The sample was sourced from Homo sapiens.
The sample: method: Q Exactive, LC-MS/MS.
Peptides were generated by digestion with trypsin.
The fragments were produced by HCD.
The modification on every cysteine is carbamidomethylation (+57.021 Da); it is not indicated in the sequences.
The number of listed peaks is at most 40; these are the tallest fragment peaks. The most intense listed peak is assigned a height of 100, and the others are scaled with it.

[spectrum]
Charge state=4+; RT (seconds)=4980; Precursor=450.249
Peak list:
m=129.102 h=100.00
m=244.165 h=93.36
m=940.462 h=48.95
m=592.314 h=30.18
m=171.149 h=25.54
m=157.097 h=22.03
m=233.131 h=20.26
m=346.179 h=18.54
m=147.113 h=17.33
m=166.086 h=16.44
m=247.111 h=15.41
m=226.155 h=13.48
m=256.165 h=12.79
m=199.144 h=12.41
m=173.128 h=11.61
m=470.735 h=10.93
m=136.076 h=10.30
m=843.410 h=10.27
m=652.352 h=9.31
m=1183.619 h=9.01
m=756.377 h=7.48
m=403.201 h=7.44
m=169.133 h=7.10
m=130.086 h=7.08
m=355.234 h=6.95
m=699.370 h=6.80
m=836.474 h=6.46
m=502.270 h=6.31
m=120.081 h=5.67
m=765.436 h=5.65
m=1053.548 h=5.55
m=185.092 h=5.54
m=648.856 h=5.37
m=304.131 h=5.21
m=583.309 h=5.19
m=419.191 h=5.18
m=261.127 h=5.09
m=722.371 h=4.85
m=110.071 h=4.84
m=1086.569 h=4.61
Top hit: GVVVM[Oxidation]IPSYALHRDPK 0.99
Modified residues: oxidation on M5
Elemental formula: C81H132N22O22S
Bond coverage: 11 of 15
From protein: Cytochrome P450 3A4 (CYP3A4, P08684)
Protein's organism: Homo sapiens
Precursor neutral mass: 1796.967 Da
Residues the ladder does not order: G1-V2, S8-Y9, H12-D14
Matched peaks: imm H 110.07 | a2 129.10 | y1-NH3 130.09 | imm Y 136.08 | y1 147.11 | b2 157.10 | int(VV-CO) 171.15 | int(PS) 185.09 | int(VV) 199.14 | y2-H2O 226.16 | int(M[Oxidation]I-CO) 233.13 | y2 244.17 | int(VM[Oxidation]) 247.11 | b3 256.17 | int(M[Oxidation]I) 261.13 | int(VVM[Oxidation]) 346.18 | b4 355.23 | int(PSYA) 419.19 | b5 502.27 | y10-H2O++ 583.31 | y10++ 592.31 | y11++ 648.86 | y5 652.35 | y12++ 722.37 | y6 765.44 | y7 836.47 | y9 1086.57 | y10 1183.62